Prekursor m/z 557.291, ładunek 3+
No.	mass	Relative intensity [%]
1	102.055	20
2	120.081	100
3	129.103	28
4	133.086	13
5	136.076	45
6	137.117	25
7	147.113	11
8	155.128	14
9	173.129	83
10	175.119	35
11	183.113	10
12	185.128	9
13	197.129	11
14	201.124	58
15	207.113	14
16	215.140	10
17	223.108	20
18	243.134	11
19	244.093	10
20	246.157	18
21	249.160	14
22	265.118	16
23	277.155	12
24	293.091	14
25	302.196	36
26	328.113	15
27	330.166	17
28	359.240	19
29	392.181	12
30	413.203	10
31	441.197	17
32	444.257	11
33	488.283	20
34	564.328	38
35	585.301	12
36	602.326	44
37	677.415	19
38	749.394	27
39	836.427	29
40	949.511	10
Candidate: SLEYLDLSFNQ(+0.98)IAR (confidence 95%)
Mods: deamidation on Q11
Theoretical neutral mass: 1668.8359 Da
Matched intensity: 67%
Cleavages seen: 10 of 13
Measured neutral mass: 1668.851 Da
Residues whose order the peaks leave open: S1-L2, Y4-D6
Peak labels: 102.055 imm(E), 120.081 imm(F), 136.076 imm(Y), 173.129 a2, 175.119 y1, 183.113 b2-H2O, 185.128 internal IA, 201.124 b2, 215.140 internal LE-CO, 243.134 internal LE, 244.093 internal NQ(+0.98), 246.157 y2, 249.160 internal YL-CO, 277.155 internal YL, 330.166 b3, 359.240 y3, 392.181 internal YLD, 488.283 y4, 585.301 y5-NH3, 602.326 y5, 749.394 y6, 836.427 y7, 949.511 y8

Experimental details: Sample: Homo sapiens. Conditions of this sample: material: breast tumour tissue (FFPE) spiked with super-SILAC mix. Proteins were proteolysed with trypsin. Fragmentation was carried out by HCD.